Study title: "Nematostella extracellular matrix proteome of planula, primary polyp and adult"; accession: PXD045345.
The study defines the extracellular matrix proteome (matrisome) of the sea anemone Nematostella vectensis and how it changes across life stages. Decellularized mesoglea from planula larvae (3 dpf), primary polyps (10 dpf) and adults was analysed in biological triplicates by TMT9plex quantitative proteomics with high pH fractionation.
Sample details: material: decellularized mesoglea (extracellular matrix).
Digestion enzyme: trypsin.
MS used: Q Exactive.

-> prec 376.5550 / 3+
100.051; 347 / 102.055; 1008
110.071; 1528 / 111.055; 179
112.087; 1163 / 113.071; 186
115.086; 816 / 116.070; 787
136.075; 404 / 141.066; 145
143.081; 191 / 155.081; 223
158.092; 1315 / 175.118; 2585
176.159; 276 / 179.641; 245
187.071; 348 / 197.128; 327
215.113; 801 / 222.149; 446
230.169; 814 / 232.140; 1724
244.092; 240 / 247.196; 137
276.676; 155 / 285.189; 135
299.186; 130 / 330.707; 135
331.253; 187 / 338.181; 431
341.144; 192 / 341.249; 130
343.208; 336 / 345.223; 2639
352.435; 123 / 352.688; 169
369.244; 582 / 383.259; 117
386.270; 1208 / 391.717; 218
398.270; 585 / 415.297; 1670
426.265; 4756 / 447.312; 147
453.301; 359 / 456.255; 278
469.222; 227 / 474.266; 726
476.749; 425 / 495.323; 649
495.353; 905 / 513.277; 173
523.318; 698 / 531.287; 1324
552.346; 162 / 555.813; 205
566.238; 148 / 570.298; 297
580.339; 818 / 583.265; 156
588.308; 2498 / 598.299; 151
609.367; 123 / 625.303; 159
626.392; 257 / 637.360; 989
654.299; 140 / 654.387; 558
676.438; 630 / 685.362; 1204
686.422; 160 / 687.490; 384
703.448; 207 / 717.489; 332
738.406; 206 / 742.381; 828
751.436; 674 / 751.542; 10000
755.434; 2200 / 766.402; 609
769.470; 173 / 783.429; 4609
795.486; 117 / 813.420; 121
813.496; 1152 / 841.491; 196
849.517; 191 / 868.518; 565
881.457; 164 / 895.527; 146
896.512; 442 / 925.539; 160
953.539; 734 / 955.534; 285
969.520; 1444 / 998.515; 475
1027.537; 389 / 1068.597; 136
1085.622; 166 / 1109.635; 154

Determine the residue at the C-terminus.
That is arginine (R).

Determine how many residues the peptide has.
Length: 9 residues.

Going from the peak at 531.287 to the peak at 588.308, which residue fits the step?
A difference of 57.021 is observed; it matches glycine (G), residue mass 57.021.

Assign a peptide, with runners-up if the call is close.
(tmt)-RGPGGEIGR (0.99)

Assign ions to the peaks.
102.055 -> imm E, 112.087 -> imm R-NH3, 155.081 -> int(GP), 158.092 -> y1-NH3, 175.118 -> y1, 187.071 -> int(GE), 215.113 -> y2-NH3, 222.149 -> b2++, 230.169 -> cleaved tag, 232.140 -> y2, 244.092 -> int(GGE), 299.186 -> b4++, 341.144 -> int(PGGE), 345.223 -> y3, 386.270 -> b1, 415.297 -> a2, 426.265 -> b2-NH3, 456.255 -> y4-H2O, 474.266 -> y4, 513.277 -> y5-H2O, 523.318 -> b3-NH3, 531.287 -> y5, 570.298 -> y6-H2O, 580.339 -> b4-NH3, 588.308 -> y6, 626.392 -> a5, 637.360 -> b5-NH3, 654.387 -> b5, 685.362 -> y7, 742.381 -> y8, 755.434 -> a6, 766.402 -> b6-NH3, 783.429 -> b6, 868.518 -> a7, 896.512 -> b7, 925.539 -> a8, 953.539 -> b8

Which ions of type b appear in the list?
b1, b2, b4, b5, b6, b7 and b8.